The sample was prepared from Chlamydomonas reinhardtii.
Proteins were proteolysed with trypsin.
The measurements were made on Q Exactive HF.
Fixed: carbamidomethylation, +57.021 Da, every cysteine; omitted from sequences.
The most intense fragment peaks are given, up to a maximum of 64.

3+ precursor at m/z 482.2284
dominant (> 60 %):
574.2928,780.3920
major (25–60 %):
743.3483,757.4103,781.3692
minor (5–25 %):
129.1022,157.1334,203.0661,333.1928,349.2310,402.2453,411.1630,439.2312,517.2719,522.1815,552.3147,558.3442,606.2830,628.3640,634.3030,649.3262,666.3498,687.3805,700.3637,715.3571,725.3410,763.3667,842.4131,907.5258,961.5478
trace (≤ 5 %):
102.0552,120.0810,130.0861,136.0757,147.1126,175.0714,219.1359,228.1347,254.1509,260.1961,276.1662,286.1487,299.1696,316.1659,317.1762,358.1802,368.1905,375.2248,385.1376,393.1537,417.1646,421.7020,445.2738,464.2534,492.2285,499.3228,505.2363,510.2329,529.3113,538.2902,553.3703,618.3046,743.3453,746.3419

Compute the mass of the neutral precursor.
First m/z − 1.00728, then × 3: 1443.663 Da.

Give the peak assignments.
147.11 = y1; 333.19 = y2; 505.24 = y4; 606.28 = y5; 743.35 = y6; 842.41 = y7; 203.07 = b2; 129.10 = y1-H2O; 130.09 = y1-NH3; 316.17 = y2-NH3; 725.34 = y6-H2O; 175.07 = a2; 102.06 = immonium E

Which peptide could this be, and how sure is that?
SDEGTIVHTGDWK
Estimated probability: 0.99
Other contenders: none
Probable co-eluting peptide: KLVSAEEIGDVQR, 3+, precursor 481.93. Ions: 402.25 = y3; 499.32 = b5; 517.27 = y4; 574.29 = y5; 628.36 = b6; 687.38 = y6; 757.41 = b7